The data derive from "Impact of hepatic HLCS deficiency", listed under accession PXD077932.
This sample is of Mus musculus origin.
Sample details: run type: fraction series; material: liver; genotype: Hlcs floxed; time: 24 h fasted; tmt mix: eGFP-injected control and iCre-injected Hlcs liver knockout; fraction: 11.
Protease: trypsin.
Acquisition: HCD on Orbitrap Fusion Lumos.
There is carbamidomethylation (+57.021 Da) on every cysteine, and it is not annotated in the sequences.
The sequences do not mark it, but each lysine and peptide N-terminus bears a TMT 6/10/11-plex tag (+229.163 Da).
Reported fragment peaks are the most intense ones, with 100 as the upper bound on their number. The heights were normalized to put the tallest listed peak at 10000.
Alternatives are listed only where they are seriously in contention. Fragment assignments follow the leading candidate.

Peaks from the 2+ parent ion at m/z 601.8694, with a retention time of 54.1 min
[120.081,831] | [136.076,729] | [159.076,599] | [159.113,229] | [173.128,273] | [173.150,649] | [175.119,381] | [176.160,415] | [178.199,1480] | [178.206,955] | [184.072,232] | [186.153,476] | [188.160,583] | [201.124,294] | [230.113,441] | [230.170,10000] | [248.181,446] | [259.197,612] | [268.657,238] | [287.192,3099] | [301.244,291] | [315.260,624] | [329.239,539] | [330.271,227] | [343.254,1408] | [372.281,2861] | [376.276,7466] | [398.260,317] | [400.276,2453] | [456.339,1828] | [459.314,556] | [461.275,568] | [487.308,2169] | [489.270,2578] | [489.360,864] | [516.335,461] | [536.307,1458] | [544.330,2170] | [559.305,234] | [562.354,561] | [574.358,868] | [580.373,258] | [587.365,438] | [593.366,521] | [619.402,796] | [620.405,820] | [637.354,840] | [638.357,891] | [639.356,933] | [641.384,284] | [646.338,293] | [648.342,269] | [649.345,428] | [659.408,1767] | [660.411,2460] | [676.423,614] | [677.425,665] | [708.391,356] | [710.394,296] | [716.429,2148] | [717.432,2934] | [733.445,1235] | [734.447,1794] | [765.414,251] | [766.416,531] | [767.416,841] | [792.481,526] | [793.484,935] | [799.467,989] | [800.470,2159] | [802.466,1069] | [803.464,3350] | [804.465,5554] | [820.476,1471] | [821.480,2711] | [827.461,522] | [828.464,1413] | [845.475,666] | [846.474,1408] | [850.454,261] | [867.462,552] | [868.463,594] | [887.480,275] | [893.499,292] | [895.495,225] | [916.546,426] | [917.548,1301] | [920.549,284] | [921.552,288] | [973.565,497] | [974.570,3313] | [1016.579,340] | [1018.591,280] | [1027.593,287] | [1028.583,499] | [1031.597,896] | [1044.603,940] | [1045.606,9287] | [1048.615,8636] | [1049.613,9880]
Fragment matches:
376.276 y1 +K
562.354 y2 +W
659.408 y3 +P
716.429 y4 +G
803.464 y5 +S
916.546 y6 +I
287.192 b1 +G
400.276 b2 +I
487.308 b3 +S
544.330 b4 +G
641.384 b5 +P
827.461 b6 +W
259.197 a1
372.281 a2
459.314 a3
516.335 a4
799.467 a6
230.170 cleaved tag
Top candidate: GISGPWK
Reliability: very strong, 99%
Molecular formula: C51[13C]8H93N11[15N]2O13
Error: +1.5 ppm
Share of listed intensity explained: 30%
Bond coverage: 6 of 6
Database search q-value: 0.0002
Organism: Mus musculus
Precursor neutral mass: 1201.724 Da
Residues whose order the peaks leave open: none